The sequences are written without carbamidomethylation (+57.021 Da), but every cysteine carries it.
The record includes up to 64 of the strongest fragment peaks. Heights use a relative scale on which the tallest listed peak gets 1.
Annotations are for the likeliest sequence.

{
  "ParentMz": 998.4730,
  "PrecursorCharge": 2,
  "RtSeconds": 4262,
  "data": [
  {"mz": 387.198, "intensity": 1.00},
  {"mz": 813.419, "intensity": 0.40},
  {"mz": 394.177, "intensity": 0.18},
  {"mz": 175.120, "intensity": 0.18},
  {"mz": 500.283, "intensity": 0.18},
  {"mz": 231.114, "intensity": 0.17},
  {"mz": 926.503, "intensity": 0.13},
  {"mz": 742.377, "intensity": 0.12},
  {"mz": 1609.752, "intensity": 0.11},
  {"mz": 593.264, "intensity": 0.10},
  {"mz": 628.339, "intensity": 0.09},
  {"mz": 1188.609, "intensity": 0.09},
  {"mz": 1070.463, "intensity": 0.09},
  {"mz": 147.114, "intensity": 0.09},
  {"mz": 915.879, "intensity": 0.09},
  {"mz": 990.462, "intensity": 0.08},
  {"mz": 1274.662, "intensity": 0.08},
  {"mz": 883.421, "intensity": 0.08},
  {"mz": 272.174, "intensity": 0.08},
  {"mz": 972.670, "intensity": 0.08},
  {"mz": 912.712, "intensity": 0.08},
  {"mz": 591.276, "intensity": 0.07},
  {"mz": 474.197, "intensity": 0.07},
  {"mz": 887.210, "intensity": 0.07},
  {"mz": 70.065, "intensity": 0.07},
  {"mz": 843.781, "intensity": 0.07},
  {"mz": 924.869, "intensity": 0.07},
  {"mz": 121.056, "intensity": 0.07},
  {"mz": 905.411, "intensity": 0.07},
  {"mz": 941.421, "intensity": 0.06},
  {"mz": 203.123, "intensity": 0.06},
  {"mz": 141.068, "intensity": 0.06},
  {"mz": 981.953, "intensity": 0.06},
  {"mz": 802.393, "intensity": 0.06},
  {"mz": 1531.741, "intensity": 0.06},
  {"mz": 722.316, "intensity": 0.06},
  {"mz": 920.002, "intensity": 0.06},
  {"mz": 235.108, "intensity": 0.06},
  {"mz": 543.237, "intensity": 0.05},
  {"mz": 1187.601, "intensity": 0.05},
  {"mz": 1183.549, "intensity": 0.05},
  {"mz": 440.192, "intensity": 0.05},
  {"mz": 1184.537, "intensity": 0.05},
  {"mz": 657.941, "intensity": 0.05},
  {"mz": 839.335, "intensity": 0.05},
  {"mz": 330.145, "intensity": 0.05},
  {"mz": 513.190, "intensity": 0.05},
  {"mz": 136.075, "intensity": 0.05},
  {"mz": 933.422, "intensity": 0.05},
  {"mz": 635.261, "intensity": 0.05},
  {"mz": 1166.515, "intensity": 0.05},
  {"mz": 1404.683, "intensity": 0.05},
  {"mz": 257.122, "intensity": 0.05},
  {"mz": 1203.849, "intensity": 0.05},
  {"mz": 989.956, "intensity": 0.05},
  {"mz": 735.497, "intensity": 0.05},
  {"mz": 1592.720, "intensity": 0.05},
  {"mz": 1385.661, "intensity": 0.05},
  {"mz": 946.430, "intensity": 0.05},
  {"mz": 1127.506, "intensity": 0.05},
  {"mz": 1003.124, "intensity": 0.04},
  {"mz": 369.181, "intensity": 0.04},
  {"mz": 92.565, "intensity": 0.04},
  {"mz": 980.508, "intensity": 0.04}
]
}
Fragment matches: y1+ +R 175.12 | y3+ +PD 387.20 | y4+ +L 500.28 | y5+ +Q 628.34 | y6+ +N 742.38 | y7+ +A 813.42 | y8+ +I 926.50 | y10+ +NF 1187.60 | y11+ +S 1274.66 | y13+ +QE 1531.74 | y15++ +YA 883.42 | b2+ +VM 231.11 | b3+ +Y 394.18 | b5+ +AQ 593.26 | b6+ +E 722.32 | b9+ +SNF 1070.46 | b10+ +I 1183.55 | b14+ 1609.75 | y3-H2O+ 369.18 | y12-H2O+ 1385.66 | b10-NH3+ 1166.52 | b14-NH3+ 1592.72 | a2+ 203.12 | parent-NH3++ 989.96 | internal YA 235.11 | imm. P 70.07 | imm. Y 136.08 | parent-NH3++ iso1 990.46
Possible sequences:
#1 VMYAQESNFIANQLPDR, 90%
Modified residues: none; Molecular formula: C87H134N24O28S; Cleavages seen: 13 of 16; Observed mass: 1994.931 Da; Stretches of unproven order: V1-M2, N8-F9, P15-D16

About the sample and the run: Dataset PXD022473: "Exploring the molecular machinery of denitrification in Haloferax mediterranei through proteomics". The biological material was derived from Haloferax mediterranei ATCC 33500. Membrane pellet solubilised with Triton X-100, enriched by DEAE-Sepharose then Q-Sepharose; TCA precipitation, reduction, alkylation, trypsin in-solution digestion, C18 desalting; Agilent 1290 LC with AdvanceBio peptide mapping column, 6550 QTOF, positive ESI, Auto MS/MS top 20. Sample details: strain: R-4 (ATCC 33500); material: membrane fraction (detergent micelles); genotype: wild type; treatment: anaerobic with 50 mM nitrate (denitrifying); time: 6 days anaerobic incubation; medium: 20% salt water with 0.5% yeast extract; extract: Triton X-100 solubilised membrane proteins; method: reversed-phase peptide LC, positive ESI QTOF, Auto MS/MS. The sample was digested using trypsin. The spectra were recorded with CID fragmentation.